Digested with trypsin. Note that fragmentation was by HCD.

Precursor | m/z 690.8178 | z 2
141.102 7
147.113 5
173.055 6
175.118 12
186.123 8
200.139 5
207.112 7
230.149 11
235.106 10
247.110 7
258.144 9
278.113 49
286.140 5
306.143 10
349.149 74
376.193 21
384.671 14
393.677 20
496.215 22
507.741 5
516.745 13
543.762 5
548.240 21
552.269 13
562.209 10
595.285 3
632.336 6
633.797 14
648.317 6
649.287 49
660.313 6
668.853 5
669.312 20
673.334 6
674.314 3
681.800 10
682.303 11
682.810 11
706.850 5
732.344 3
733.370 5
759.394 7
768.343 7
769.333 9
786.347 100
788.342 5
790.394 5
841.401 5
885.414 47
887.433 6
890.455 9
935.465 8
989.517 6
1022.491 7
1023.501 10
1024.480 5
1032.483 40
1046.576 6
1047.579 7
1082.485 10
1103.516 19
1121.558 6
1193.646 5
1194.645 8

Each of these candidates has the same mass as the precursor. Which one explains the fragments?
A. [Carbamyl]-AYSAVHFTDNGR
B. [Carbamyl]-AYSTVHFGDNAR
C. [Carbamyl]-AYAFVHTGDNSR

C, namely [Carbamyl]-AYAFVHTGDNSR.

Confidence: 99%
Marked peaks:
  175.118 y1 +R
  376.193 y3 +NS
  548.240 y5 +GD
  649.287 y6 +T
  786.347 y7 +H
  393.677 y7^2
  885.414 y8 +V
  1032.483 y9 +F
  516.745 y9^2
  1103.516 y10 +A
  552.269 y10^2
  633.797 y11^2 +Y
  278.113 b2 +[Carbamyl]-AY
  349.149 b3 +A
  496.215 b4 +F
  595.285 b5 +V
  732.344 b6 +H
  768.343 y7-H2O
  384.671 y7-H2O^2
  507.741 y9-H2O^2
  682.303 prec-NH3^2
  173.055 internal-GD
  207.112 internal-YA-CO
  235.106 internal-YA
  682.810 prec-NH3^2 iso1